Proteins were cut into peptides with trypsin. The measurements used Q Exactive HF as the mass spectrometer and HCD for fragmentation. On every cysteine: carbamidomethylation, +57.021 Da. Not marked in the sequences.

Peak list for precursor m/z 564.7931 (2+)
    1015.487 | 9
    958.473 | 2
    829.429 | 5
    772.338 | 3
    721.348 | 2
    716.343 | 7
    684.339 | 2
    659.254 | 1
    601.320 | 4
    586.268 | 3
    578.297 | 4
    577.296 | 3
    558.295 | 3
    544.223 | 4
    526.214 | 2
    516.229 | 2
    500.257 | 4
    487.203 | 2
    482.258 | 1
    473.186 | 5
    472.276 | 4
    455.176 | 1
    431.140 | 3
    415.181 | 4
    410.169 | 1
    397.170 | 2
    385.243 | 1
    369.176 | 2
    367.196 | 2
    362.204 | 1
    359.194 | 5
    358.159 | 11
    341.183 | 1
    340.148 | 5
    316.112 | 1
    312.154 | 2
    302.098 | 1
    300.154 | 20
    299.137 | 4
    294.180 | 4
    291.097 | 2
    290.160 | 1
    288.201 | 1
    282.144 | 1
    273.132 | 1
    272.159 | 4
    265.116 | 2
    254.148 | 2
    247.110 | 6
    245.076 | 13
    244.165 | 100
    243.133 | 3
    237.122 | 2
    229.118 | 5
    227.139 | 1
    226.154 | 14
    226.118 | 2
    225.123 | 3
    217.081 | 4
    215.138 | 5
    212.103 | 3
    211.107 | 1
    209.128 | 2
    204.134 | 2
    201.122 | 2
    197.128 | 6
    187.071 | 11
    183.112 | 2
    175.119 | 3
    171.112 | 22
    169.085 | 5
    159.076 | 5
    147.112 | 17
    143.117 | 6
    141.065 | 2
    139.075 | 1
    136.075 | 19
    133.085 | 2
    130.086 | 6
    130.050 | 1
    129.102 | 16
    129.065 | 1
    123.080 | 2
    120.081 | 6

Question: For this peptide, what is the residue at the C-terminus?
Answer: Lysine, K.

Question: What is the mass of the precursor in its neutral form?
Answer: 1127.572 Da, where the mass equals 2 times (m/z − 1.00728).

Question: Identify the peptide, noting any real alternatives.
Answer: IGEIDELDPK
Conf.: 99%

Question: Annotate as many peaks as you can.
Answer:
y1	147.112
y2	244.165
y3	359.194
y4	472.276
y5	601.320
y6	716.343
y7	829.429
y8	958.473
y9	1015.487
b2	171.112
b3	300.154
y1-H2O	129.102
y1-NH3	130.086
y2-H2O	226.154
y2-NH3	227.139
y3-H2O	341.183
b3-H2O	282.144
a2	143.117
a3	272.159
int. GE-CO	159.076
int. GE	187.071
int. ID-CO	201.122
int. EI-CO	215.138
int. DE-CO	217.081
int. EI-H2O	225.123
int. ID	229.118
int. EI	243.133
int. DE	245.076
int. EID-H2O	340.148
int. EID	358.159
int. GEID	415.181
int. DELD	473.186
int. EIDE	487.203

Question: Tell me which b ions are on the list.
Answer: b2 and b3.

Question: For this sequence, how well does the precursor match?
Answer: The calculated m/z comes out at 564.7928, for an error of +0.6 ppm.

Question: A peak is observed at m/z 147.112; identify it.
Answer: Peak m/z 147.112 -> y1: the last residue (K), charge 1+.